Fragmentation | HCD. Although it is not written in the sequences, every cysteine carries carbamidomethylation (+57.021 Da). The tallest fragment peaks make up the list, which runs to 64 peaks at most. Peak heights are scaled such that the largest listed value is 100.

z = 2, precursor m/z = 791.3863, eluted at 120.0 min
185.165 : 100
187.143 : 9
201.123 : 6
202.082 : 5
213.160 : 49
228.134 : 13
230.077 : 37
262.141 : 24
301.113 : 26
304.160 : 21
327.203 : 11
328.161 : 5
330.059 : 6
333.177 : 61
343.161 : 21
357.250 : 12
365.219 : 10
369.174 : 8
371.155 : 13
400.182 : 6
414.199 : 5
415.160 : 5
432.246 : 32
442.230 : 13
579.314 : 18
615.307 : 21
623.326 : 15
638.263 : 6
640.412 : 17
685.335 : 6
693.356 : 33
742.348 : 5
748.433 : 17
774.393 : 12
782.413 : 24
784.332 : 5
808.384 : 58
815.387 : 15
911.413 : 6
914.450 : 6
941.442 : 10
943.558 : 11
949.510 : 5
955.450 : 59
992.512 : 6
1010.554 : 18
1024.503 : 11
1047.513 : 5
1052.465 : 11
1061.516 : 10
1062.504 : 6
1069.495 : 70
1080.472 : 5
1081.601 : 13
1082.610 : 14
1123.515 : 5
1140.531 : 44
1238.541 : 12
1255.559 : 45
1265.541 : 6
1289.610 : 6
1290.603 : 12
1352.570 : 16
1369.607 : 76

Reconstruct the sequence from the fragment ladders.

The precursor has m/z 791.3863 and charge 2+, which gives a neutral mass of 1580.758 Da.

y series, C-terminal end first, starting from the mass of water plus a proton (19.018):
y2 262.141: +243.123 = maybe D + K, or R + S; order not shown
y3 333.177: +71.036 = A
y4 432.246: +99.069 = V
y5 579.314: +147.068 = F
y6 693.356: +114.042 = N
y7 808.384: +115.028 = D
y8 955.450: +147.066 = F
y9 1069.495: +114.045 = N
y10 1140.531: +71.036 = A
y11 1255.559: +115.028 = D
y12 1369.607: +114.048 = N
Step from the last y ion to MH+: 212.16 = maybe L/I + V; order not shown

The b-ion series, read from the N-terminus, with a start of 1.007 (one proton):
b2 213.160: +212.153 = maybe L/I + V; order not shown
b3 327.203: +114.043 = N
b4 442.230: +115.027 = D

Result: [212.153]NDANFDNFVA[243.123], incomplete where a mass is shown.

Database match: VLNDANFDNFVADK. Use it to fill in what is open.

VL weighs 212.152, for the gap of 212.153.
DK weighs 243.122, for the gap of 243.123.
The whole peptide comes to 1580.747 Da, against 1580.758 measured.

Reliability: 99%
Ions assigned: y_2 at 262.141 | y_3 at 333.177 | y_4 at 432.246 | y_5 at 579.314 | y_6 at 693.356 | y_7 at 808.384 | y_8 at 955.450 | y_9 at 1069.495 | y_10 at 1140.531 | y_11 at 1255.559 | y_12 at 1369.607 | b_2 at 213.160 | b_3 at 327.203 | b_4 at 442.230 | y_9-NH3 at 1052.465 | y_10-NH3 at 1123.515 | y_11-NH3 at 1238.541 | y_12-NH3 at 1352.570 | a_2 at 185.165 | int. ND-CO at 202.082 | int. LN at 228.134 | int. ND at 230.077 | int. NDA at 301.113 | int. LND at 343.161 | int. LNDA at 414.199 | int. NDAN at 415.160